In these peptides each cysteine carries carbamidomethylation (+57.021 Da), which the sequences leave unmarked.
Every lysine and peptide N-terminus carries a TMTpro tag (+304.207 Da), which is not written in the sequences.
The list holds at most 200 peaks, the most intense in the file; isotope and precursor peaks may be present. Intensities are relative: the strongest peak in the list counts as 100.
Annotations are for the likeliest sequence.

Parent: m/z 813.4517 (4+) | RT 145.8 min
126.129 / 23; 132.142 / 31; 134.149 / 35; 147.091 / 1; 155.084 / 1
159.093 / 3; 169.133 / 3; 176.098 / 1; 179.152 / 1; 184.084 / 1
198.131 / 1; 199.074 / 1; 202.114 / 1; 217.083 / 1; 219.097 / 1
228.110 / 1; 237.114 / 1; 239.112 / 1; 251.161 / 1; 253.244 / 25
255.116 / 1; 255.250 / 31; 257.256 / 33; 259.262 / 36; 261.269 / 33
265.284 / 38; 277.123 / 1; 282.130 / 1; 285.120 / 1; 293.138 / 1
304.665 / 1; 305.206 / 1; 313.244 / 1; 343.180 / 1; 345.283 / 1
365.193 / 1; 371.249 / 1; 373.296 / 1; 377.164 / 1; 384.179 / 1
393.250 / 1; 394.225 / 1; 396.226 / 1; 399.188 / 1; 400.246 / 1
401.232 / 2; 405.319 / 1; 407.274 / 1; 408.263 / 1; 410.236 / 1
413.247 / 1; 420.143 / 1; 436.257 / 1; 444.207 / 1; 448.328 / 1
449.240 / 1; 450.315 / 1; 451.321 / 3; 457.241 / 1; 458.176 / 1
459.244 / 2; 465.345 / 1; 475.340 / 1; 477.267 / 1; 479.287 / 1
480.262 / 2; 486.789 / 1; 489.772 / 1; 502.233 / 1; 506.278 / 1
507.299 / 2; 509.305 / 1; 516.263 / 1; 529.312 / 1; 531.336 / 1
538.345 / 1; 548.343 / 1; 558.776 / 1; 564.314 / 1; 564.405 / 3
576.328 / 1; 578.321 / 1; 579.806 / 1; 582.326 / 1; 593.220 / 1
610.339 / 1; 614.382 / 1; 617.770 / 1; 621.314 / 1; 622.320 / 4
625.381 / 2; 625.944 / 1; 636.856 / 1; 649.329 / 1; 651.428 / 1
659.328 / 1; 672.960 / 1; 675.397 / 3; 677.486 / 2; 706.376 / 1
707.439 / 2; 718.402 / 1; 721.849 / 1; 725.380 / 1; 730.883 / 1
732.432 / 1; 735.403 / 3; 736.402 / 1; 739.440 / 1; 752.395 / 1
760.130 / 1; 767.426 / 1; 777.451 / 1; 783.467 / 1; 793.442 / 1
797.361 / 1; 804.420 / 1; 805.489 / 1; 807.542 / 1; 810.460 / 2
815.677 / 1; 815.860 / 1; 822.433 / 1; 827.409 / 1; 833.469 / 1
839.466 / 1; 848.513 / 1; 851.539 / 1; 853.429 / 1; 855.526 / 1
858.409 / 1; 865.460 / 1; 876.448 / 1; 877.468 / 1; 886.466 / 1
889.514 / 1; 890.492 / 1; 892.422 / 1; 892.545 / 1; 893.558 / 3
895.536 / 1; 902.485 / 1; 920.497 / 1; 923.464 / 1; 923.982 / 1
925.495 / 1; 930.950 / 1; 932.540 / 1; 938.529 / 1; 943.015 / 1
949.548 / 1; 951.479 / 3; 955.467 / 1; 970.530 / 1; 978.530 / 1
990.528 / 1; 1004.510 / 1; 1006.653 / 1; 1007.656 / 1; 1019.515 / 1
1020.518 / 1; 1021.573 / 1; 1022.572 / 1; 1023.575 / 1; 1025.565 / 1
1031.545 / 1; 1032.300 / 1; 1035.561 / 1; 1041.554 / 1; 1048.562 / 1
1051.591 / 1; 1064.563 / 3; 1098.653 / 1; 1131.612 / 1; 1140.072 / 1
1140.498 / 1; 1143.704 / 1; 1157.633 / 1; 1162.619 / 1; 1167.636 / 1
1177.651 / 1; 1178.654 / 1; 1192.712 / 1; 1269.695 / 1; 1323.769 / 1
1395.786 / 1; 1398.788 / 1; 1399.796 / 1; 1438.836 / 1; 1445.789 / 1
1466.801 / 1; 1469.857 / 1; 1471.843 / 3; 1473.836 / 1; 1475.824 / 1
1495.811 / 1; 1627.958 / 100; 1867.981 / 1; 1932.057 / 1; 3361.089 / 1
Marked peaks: y1 +K = 451.321, y2 +S = 538.345, y3 +S = 625.381, y5 +GQ = 810.460, b3 +GDV = 576.328, b4 +V = 675.397, b6 +TG = 833.469, b7 +S = 920.497, b9 +GA = 1048.562, y20-NH3^2 = 1157.633, b7-H2O = 902.485, tag reporter = 126.129, tag reporter = 132.142, tag reporter = 134.149
Possible identities:
* GDVVTGSGAQLSVPVQALTDLQGQSSK [60%]

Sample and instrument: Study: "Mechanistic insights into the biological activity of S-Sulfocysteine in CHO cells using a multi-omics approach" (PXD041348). Taxonomy: Cricetulus griseus. Enzyme: trypsin. Measurements were performed with timsTOF Pro as the instrument.